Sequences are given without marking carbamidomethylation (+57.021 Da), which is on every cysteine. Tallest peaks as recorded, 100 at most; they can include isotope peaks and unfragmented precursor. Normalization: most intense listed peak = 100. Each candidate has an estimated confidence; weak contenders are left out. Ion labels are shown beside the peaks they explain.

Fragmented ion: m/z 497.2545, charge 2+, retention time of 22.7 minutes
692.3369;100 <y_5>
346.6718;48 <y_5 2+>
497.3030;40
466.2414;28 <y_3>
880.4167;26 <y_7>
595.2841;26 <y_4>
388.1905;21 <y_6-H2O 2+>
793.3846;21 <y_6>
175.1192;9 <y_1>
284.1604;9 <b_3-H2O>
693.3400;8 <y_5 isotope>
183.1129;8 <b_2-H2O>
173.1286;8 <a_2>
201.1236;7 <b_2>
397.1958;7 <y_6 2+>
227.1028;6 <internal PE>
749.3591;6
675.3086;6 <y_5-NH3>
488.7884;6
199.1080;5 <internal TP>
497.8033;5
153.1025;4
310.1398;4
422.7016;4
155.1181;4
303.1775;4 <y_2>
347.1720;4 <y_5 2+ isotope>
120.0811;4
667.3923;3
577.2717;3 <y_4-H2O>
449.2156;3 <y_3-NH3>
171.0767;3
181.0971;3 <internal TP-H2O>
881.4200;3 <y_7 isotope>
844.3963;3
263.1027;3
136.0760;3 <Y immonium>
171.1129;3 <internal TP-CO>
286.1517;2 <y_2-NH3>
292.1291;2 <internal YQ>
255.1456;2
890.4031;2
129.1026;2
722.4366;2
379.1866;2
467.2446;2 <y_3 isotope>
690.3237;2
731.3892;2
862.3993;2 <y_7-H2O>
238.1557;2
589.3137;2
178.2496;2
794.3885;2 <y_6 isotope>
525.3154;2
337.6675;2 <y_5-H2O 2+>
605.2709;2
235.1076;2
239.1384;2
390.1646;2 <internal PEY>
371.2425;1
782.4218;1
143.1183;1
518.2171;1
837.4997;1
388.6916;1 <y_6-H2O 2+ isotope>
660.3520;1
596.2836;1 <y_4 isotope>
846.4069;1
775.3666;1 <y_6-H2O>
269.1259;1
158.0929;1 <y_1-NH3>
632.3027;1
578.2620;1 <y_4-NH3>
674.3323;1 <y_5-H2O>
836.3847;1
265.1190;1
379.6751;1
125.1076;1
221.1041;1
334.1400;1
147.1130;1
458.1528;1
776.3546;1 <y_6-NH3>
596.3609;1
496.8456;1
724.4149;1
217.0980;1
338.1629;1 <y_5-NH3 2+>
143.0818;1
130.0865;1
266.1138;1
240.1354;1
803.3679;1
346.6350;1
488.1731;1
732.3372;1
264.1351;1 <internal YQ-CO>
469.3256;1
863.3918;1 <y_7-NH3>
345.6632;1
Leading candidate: LSTPEYQR 99%
PTMs: none
Elemental formula: C43H68N12O15
Calculated monoisotopic mass: 992.4927 Da
Matched intensity: 73%
Observed mass: 992.494 Da

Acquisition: Source species: Moorella thermoacetica ATCC 39073. Sample conditions: strain: ATCC 39073. Digestion: trypsin. Mass spectrometer Orbitrap Fusion Lumos, fragmentation HCD.